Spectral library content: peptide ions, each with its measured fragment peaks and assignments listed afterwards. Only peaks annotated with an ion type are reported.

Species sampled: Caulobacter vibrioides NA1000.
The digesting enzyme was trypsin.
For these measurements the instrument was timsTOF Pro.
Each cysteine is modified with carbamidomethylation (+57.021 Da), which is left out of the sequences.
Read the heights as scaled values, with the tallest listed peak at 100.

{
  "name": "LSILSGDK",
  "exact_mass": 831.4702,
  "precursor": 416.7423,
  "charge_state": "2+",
  "Mz": [296.198,301.148,319.163,373.171,388.188,406.198,501.261,519.274,614.349,632.359,701.379,719.392],
  "height": [5,5,30,18,7,32,4,28,4,68,6,100],
  "annotation": ["b3-H2O","y3-H2O","y3","internal LSGD","y4-H2O","y4","y5-H2O","y5","y6-H2O","y6","y7-H2O","y7"]
}
Conf.: almost certain, 99%